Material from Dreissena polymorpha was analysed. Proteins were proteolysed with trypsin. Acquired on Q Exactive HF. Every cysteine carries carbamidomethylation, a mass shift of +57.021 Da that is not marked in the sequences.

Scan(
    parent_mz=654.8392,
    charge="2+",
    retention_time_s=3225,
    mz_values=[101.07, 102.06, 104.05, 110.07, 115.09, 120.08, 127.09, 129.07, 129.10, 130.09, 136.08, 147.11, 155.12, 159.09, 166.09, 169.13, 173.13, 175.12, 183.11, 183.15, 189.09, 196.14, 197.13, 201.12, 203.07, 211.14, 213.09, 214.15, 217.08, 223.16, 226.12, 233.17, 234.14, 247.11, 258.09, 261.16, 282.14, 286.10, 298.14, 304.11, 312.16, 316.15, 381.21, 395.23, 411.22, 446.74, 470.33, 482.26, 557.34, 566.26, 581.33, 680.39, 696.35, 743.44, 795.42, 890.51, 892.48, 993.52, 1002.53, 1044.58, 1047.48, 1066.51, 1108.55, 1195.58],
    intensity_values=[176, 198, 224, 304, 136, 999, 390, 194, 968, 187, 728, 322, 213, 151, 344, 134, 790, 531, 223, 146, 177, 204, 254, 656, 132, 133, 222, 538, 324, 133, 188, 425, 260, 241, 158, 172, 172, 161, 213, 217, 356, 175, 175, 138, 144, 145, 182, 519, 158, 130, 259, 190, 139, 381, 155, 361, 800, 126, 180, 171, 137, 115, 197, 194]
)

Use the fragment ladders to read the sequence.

Precursor: m/z 654.8392; charge: 2+; neutral mass: 1307.664 Da.

y ladder, starting at 19.018 for water plus a proton, read from the C-terminus:
y1 147.11: +128.09 = K
y2 234.14: +87.03 = S
y3 381.21: +147.07 = F
y4 482.26: +101.05 = T
y5 581.33: +99.07 = V
y6 680.39: +99.06 = V
y7 795.42: +115.03 = D
y8 892.48: +97.06 = P
y9 993.52: +101.04 = T
y10 1108.55: +115.03 = D
y11 1195.58: +87.03 = S
Delta mass, final y ion to intact peptide (MH+): 113.09 = L/I

Reading from the N-terminal end, the b series starts at a proton (1.007):
b2 201.12: +200.11 = a gap consistent with L/I + S, or T + V
b3 316.15: +115.03 = D

The matching sequence is LSDTPDVVTFSK, which has a calculated mass of 1307.661 Da. The mass differences alone cannot distinguish L from I.

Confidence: confident
Annotation: 120.08 = imm F; 129.10 = y1-H2O; 130.09 = y1-NH3; 147.11 = y1; 173.13 = a2; 183.11 = b2-H2O; 201.12 = b2; 234.14 = y2; 286.10 = int. SDT-H2O; 298.14 = b3-H2O; 304.11 = int. SDT; 312.16 = int. PDV; 316.15 = b3; 381.21 = y3; 411.22 = int. PDVV; 446.74 = y8²⁺; 482.26 = y4; 581.33 = y5; 680.39 = y6; 795.42 = y7; 892.48 = y8; 993.52 = y9; 1108.55 = y10; 1195.58 = y11